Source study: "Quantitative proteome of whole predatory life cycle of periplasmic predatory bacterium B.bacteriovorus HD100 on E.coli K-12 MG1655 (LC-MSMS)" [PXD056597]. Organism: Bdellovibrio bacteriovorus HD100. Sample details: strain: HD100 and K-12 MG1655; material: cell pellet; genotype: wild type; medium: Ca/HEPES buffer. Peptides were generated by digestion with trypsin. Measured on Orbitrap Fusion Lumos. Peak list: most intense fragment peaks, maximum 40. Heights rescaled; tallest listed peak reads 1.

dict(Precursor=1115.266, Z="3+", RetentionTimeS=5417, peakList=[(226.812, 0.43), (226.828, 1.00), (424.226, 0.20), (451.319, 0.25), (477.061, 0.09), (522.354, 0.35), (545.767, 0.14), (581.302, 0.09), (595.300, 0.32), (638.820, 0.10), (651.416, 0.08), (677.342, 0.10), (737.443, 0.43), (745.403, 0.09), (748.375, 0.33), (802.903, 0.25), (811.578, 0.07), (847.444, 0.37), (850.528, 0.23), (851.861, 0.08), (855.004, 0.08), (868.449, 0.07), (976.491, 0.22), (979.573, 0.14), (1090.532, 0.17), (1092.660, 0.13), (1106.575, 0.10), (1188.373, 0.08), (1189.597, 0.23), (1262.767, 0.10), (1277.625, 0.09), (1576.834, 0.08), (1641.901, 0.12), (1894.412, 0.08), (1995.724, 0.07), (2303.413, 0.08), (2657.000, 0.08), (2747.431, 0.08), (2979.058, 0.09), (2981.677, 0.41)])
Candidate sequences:
#1 (tmtpro)-GGEEAVENVSSQLVTGGYGLLELSQAK(tmtpro) (confidence 0.99)
Mods: a TMTpro tag on the N-terminus and a TMTpro tag on K27
Chemical formula: C133[13C]14H241N33[15N]4O50
Share of listed intensity explained: 41%
Bond coverage: 13 of 26
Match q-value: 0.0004
Order not shown by the fragments: G1-E4, S10-Y18, G19-L20, S24-Q25
Interpreted peaks: 451.319 [y1], 522.354 [y2], 677.342 [b4], 737.443 [y4], 748.375 [b5], 847.444 [b6], 850.528 [y5], 976.491 [b7], 979.573 [y6], 1090.532 [b8], 1092.660 [y7], 1189.597 [b9], 1262.767 [y9]